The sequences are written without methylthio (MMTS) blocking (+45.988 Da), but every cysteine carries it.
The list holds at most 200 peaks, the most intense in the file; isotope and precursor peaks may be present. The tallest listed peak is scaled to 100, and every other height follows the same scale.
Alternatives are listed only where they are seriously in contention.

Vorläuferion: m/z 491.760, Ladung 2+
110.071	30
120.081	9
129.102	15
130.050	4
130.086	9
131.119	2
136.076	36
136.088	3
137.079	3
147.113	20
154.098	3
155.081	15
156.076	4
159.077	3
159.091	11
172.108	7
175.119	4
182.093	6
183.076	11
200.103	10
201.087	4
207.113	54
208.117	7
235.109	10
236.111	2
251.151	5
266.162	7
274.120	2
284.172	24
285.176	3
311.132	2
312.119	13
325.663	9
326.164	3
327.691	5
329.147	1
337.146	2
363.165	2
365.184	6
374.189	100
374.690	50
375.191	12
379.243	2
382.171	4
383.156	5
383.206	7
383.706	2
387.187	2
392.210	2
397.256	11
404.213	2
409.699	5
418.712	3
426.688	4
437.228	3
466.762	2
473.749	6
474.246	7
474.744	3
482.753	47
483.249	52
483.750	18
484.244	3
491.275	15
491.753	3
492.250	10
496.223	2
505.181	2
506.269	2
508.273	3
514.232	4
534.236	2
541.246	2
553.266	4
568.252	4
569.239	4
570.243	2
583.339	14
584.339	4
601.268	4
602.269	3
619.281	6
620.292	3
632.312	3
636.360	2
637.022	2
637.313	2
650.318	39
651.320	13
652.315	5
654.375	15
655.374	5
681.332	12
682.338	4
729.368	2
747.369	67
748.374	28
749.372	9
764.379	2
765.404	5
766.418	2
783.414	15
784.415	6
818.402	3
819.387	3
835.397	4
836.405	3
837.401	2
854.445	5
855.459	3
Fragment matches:
* 110.071 = immonium H
* 129.102 = y1-H2O
* 130.086 = y1-NH3
* 147.113 = y1
* 159.091 = immonium W
* 172.108 = a2
* 182.093 = b2-H2O
* 183.076 = b2-NH3
* 200.103 = b2
* 201.087 = int(AE)
* 251.151 = int(LH)
* 266.162 = y2-H2O
* 284.172 = y2
* 285.176 = y2 iso1
* 311.132 = b3-H2O
* 312.119 = b3-NH3
* 327.691 = y5^2
* 329.147 = b3
* 379.243 = y3-H2O
* 382.171 = b4-H2O
* 383.156 = b4-NH3
* 383.206 = y6-H2O^2
* 383.706 = y6-H2O^2 iso1
* 392.210 = y6^2
* 397.256 = y3
* 409.699 = b7-H2O^2
* 418.712 = b7^2
* 437.228 = int(WLH)
* 482.753 = precursor-H2O^2
* 483.249 = precursor-NH3^2
* 483.750 = precursor-NH3^2 iso1
* 568.252 = b5-H2O
* 569.239 = b5-NH3
* 570.243 = b5-NH3 iso1
* 583.339 = y4
* 584.339 = y4 iso1
* 654.375 = y5
* 655.374 = y5 iso1
* 681.332 = b6-H2O
* 682.338 = b6-H2O iso1
* 765.404 = y6-H2O
* 783.414 = y6
* 784.415 = y6 iso1
* 818.402 = b7-H2O
* 819.387 = b7-NH3
* 854.445 = y7
Possible identities:
1. QAEAWLHK: 0.99
Mods: none; Chemical formula: C45H67N13O12; Monoisotopic mass: 981.5032 Da; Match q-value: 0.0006; From protein: Elongation factor Ts, mitochondrial (Tsfm, Q9QYU2); Precursor neutral mass: 981.505 Da

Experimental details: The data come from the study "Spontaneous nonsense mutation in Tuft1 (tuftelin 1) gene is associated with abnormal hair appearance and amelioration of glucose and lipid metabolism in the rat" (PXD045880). Source species: Rattus norvegicus. Proteins were cut into peptides with trypsin. Data were collected with HCD fragmentation on Orbitrap Exploris 480.